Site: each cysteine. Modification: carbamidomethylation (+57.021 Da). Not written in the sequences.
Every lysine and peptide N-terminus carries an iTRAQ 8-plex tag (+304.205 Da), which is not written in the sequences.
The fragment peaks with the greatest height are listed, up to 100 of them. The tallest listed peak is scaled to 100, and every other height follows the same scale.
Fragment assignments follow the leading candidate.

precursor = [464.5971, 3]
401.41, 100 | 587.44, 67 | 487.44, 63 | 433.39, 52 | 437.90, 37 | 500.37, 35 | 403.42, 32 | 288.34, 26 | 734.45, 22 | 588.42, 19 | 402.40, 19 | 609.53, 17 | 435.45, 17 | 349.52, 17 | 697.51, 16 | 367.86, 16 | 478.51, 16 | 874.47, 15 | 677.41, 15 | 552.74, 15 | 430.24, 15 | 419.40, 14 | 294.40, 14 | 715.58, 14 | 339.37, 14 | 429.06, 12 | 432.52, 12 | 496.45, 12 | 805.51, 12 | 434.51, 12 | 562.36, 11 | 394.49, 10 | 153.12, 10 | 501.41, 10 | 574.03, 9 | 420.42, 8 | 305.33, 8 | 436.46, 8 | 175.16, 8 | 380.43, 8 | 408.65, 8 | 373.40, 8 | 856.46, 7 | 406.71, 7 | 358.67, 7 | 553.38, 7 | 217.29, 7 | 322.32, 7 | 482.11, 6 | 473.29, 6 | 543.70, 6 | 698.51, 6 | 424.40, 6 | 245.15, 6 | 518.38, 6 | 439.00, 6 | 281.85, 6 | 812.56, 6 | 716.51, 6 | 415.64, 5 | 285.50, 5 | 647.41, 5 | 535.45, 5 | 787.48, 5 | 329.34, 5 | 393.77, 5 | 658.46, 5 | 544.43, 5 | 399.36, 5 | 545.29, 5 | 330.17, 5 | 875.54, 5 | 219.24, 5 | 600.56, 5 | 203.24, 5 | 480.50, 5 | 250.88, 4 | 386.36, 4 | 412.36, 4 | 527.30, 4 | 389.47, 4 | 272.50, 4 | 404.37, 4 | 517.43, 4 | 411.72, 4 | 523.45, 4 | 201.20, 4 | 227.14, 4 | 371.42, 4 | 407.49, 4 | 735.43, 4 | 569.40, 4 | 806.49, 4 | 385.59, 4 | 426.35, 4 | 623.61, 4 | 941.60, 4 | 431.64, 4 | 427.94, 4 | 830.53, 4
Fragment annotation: 175.16: y1 +R, 288.34: y2 +L, 401.41: y3 +I, 500.37: y4 +V, 587.44: y5 +S, 294.40: y5^2, 658.46: y6 +A, 715.58: y7 +G, 830.53: y8 +N[Deamidated], 433.39: b1 +Q, 562.36: b2 +E, 677.41: b3 +N[Deamidated], 339.37: b3^2, 734.45: b4 +G, 805.51: b5 +A, 403.42: b5^2, 496.45: b7^2 +SV, 552.74: b8^2 +I, 609.53: b9^2 +L, 697.51: y7-18, 349.52: y7-18^2, 394.49: b5-18^2, 874.47: b6-18, 437.90: b6-18^2, 487.44: b7-18^2, 402.40: y3 M+1, 434.51: b1 M+1, 501.41: y4 M+1, 588.42: y5 M+1, 735.43: b4 M+1, 806.49: b5 M+1
Top hit: QEN[Deamidated]GASVILR
Confidence: 99%
Mods: deamidation on N3 | Chemical formula: C52[13C]7H102N17[15N]O20 | Mass error: -2.0 ppm | Intensity explained: 62% | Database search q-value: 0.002 | Precursor neutral mass: 1390.769 Da | Order not shown by the fragments: none

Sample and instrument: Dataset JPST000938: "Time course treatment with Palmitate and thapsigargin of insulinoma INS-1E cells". Origin (species): Rattus rattus. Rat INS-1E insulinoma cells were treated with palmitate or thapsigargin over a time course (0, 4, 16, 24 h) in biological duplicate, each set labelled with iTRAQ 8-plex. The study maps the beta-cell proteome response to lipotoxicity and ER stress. Sample details: material: INS-1E insulinoma cells; strain: INS-1E. The protease used was trypsin. Acquired on LTQ Orbitrap Velos with CID. Low-resolution MS/MS; allow 0.5 m/z on fragment masses.